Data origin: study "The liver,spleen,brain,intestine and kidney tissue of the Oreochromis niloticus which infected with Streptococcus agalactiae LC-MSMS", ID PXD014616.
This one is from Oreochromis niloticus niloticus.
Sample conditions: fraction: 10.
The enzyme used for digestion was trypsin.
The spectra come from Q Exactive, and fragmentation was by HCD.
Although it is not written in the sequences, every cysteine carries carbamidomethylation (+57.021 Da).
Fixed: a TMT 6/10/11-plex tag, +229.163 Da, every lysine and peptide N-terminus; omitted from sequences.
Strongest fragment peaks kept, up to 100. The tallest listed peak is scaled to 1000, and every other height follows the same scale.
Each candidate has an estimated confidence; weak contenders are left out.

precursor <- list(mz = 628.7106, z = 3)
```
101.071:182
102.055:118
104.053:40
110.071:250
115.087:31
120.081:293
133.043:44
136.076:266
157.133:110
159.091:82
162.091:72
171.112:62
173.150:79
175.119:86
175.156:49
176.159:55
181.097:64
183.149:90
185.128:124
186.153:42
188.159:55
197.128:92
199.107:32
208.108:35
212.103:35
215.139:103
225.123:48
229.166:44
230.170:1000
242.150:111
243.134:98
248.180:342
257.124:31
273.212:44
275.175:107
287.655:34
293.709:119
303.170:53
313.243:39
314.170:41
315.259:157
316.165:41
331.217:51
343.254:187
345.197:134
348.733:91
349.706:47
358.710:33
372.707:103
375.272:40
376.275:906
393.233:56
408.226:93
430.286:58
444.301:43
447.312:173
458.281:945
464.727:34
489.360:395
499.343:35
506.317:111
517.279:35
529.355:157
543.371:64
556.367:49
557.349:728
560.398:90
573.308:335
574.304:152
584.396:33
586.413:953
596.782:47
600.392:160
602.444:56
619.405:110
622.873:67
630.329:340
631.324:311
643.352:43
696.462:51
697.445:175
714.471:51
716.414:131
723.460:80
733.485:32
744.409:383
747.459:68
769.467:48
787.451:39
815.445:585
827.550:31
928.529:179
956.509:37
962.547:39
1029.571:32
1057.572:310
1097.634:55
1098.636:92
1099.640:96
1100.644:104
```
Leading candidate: TQDGIALEIQPLK (99%)
Formula: C79[13C]8H148N18[15N]2O25
Theoretical neutral mass: 1883.1134 Da
Precursor mass error: -1.8 ppm
Share of listed intensity explained: 43%
Cleavages seen: 11 of 12
Observed mass: 1883.110 Da
Order not fixed by the main ion series: Q2-D3
Ions assigned: 101.071: Imm-Q, 102.055: Imm-E, 230.170: tag ion, 242.150: GIA internal, 293.709: y3(2+), 314.170: ALE internal, 331.217: b1, 376.275: y1, 489.360: y2, 574.304: b3, 586.413: y3, 631.324: b4, 696.462: y4-18, 697.445: y4-17, 714.471: y4, 716.414: a5, 744.409: b5, 787.451: a6, 815.445: b6, 827.550: y5, 928.529: b7, 1029.571: a8, 1057.572: b8